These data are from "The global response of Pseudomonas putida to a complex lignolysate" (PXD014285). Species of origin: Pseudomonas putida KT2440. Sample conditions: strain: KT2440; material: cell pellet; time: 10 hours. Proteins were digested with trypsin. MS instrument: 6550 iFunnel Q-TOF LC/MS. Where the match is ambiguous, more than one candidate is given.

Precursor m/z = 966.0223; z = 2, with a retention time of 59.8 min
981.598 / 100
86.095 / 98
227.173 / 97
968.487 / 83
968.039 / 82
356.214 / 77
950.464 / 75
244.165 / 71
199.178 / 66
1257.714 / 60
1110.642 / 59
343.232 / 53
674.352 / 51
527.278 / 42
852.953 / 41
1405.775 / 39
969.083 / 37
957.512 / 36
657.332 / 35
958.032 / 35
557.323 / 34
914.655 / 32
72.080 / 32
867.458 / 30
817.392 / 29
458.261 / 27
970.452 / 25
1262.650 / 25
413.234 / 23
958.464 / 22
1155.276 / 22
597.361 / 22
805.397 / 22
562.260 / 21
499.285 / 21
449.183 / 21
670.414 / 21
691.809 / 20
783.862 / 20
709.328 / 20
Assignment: LIEGNFFEPTILVDVPK
Conf.: low, 50%
Runners-up: IIEGNFFEPTILVDVPK (low, 50%)
These differ only by I and L, which have the same mass.
Observed mass: 1930.030 Da
Matched peaks (best match):
981.598 / 100 y9
86.095 / 98 immonium L/I
227.173 / 97 b2
968.487 / 83 ?
968.039 / 82 ?
356.214 / 77 b3
950.464 / 75 b8
244.165 / 71 y2
199.178 / 66 a2
1257.714 / 60 y11
1110.642 / 59 y10
343.232 / 53 y3
674.352 / 51 b6
527.278 / 42 b5
852.953 / 41 y15^2
1405.775 / 39 ?
969.083 / 37 ?
957.512 / 36 parent-NH3^2
657.332 / 35 b6-NH3
958.032 / 35 ?
557.323 / 34 y5
914.655 / 32 ?
72.080 / 32 immonium V
867.458 / 30 ?
817.392 / 29 ?
458.261 / 27 y4
970.452 / 25 ?
1262.650 / 25 ?
413.234 / 23 b4
958.464 / 22 ?
1155.276 / 22 ?
597.361 / 22 ?
805.397 / 22 ?
562.260 / 21 ?
499.285 / 21 a5
449.183 / 21 ?
670.414 / 21 y6
691.809 / 20 ?
783.862 / 20 ?
709.328 / 20 ?